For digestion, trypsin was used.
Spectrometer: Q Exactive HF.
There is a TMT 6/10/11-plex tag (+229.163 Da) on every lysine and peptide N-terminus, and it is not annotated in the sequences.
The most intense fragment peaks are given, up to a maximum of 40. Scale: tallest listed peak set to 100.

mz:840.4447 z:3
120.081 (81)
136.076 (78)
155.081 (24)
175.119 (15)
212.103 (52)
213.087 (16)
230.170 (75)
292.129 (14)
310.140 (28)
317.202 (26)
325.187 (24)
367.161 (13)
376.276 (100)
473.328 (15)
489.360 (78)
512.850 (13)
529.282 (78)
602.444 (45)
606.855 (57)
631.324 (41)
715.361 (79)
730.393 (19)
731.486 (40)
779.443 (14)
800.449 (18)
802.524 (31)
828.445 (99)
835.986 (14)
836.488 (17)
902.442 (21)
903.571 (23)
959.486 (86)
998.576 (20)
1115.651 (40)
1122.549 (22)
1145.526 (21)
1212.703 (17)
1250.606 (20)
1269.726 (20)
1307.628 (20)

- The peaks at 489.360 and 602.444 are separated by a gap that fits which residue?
  The spacing comes out at 113.084. That corresponds to leucine or isoleucine (L/I), residue mass 113.084.

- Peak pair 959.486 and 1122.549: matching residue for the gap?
  A residue mass of 163.063, that of tyrosine (Y), matches the observed gap of 163.063.

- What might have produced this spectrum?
  * SPDWLMYQGPPDTAEIIK	99%

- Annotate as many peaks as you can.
  Y immonium = 136.076, internal GP = 155.081, internal PD = 213.087, intact tag = 230.170, internal YQ = 292.129, internal PPD = 310.140, b1 = 317.202, internal GPPD = 367.161, y1 = 376.276, y2 = 489.360, b3 = 529.282, y3 = 602.444, y9(2+) = 606.855, b4 = 715.361, y4 = 731.486, a5 = 800.449, y5 = 802.524, b5 = 828.445, y6 = 903.571, b6 = 959.486, y8 = 1115.651, b7 = 1122.549, y9 = 1212.703, b8 = 1250.606, y10 = 1269.726, b9 = 1307.628